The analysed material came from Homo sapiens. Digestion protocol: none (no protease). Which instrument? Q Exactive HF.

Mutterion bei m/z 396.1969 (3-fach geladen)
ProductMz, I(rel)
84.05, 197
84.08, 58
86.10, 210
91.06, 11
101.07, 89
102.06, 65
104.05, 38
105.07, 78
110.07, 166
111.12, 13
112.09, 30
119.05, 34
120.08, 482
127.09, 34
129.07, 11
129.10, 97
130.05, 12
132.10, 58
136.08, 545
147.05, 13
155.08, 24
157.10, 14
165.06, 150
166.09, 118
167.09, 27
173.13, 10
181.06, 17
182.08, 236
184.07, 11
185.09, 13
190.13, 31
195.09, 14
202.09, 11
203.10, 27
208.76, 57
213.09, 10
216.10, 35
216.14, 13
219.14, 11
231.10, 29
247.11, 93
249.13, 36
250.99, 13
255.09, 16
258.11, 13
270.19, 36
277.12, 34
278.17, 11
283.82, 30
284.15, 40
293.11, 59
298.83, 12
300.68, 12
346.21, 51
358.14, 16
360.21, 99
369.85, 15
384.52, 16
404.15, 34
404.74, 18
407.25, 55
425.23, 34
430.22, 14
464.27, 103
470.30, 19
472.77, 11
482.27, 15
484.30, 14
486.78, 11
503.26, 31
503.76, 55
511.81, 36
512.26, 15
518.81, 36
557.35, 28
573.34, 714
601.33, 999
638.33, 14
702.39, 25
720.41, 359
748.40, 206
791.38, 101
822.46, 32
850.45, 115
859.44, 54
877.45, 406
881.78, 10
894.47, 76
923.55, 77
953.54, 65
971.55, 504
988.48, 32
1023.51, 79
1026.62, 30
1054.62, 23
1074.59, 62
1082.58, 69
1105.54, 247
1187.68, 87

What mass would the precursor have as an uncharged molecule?
Subtract 1.00728 from the m/z and multiply the result by 3: 1185.569 Da.

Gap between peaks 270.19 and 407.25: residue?
It works out to 137.06, which fits histidine (H) (residue mass 137.06).

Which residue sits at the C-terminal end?
That is tyrosine (Y).

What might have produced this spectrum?
RLHGHFEQY
How sure: confident
Lower-ranked matches: none

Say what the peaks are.
b_5	601.33
a_5	573.34
imm(Y)	136.08
imm(F)	120.08
b_7	877.45
a_6	720.41
y_1	182.08
imm(L/I)	86.10
b_6	748.40
imm(E-H2O)	84.05
imm(H)	110.07
b_4	464.27
imm(Q)	101.07
imm(E)	102.06
y_2-NH3	293.11
b_3	407.25
b_7-H2O	859.44
b_2	270.19
internal FE-CO	249.13
internal FE	277.12
b_2-NH3^2+	127.09
b_8-NH3	988.48
b_8^2+	503.26
imm(R-NH3)	112.09
internal HG-CO	167.09
internal HG	195.09
b_7-H2O^2+	430.22
internal EQ	258.11

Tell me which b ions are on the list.
b2, b3, b4, b5, b6, b7 and b8.

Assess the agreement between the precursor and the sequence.
Calculated m/z 396.1966 implies an error of +0.8 ppm.

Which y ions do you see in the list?
y1.